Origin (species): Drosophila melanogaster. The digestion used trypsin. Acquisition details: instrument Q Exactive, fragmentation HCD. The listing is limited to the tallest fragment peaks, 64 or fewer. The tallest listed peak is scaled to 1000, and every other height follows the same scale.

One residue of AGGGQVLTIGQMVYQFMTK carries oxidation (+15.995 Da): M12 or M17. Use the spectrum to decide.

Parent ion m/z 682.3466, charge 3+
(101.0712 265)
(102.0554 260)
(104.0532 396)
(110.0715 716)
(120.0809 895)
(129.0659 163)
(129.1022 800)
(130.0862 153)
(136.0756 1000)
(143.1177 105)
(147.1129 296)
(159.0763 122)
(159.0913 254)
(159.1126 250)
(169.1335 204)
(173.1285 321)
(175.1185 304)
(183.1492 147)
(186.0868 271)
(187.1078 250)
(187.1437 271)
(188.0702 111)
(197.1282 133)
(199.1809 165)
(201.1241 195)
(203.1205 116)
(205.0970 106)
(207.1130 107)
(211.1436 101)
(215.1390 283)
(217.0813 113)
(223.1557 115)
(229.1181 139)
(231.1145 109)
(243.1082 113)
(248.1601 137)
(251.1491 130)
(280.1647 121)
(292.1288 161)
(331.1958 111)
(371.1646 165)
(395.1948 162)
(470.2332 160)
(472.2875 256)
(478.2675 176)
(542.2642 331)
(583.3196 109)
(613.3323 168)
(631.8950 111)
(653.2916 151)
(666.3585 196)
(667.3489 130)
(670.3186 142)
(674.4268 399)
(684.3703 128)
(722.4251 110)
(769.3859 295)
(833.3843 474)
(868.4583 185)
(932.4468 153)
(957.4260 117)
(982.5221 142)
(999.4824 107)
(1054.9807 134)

Take y(3)+ at 395.1948, y(4)+ at 542.2642 and y(6)+ at 833.3843: this evidence fits M17 and not M12. So it is M17: AGGGQVLTIGQMVYQFM[Oxidation]TK.

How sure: 0.99
Peaks accounted for:
mz,ion
101.0712,a(2)+
104.0532,imm(M)
120.0809,imm(F)
129.0659,b(2)+
129.1022,y(1)-H2O+
130.0862,y(1)-NH3+
136.0756,imm(Y)
147.1129,y(1)+
186.0868,b(3)+
187.1437,internal LT-CO
197.1282,internal LT-H2O
203.1205,internal MV-CO
215.1390,internal LT
231.1145,internal MV
243.1082,b(4)+
248.1601,y(2)+
292.1288,internal YQ
331.1958,y(3)-CH4SO+
371.1646,b(5)+
395.1948,y(3)+
470.2332,b(6)+
478.2675,y(4)-CH4SO+
542.2642,y(4)+
583.3196,b(7)+
653.2916,y(5)-NH3+
666.3585,b(8)-H2O+
667.3489,b(8)-NH3+
670.3186,y(5)+
684.3703,b(8)+
769.3859,y(6)-CH4SO+
833.3843,y(6)+
868.4583,y(7)-CH4SO+
932.4468,y(7)+
982.5221,b(11)+